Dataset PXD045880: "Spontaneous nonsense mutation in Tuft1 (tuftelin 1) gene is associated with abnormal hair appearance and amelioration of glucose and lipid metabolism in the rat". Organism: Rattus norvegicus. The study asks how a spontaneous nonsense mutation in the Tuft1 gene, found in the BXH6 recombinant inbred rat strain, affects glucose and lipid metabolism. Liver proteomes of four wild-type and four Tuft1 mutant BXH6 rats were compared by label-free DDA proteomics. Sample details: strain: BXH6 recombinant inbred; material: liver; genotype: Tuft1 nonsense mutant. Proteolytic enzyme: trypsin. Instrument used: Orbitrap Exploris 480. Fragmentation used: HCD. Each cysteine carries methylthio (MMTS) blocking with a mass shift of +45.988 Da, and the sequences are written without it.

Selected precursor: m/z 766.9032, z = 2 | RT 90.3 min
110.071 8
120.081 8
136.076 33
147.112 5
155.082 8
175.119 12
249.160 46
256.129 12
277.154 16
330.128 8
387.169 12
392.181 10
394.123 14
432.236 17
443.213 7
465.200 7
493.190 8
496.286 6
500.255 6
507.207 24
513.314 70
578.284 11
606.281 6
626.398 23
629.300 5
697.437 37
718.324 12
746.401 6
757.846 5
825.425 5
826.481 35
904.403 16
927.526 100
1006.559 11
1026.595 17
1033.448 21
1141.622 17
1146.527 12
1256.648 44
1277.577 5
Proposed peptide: LYDDVTEALPQLR (high, 99%)
Calculated monoisotopic mass: 1531.7882 Da
Error: +2.4 ppm
Intensity explained: 74%
Cleavages seen: 9 of 12
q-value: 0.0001
Observed mass: 1531.792 Da
Order taken from the database: L1-Y2, P10-L12
Fragment assignments: y8 at 927.526 | y4 at 513.314 | a2 at 249.160 | y11 at 1256.648 | y6 at 697.437 | y7 at 826.481 | imm Y at 136.076 | b4 at 507.207 | y5 at 626.398 | y10 at 1141.622 | y9 at 1026.595 | b2 at 277.154 | internal YDD at 394.123 | y1 at 175.119 | a5 at 578.284 | b3 at 392.181 | internal DDV at 330.128 | internal YDDV at 493.190 | y4-17 at 496.286 | b5 at 606.281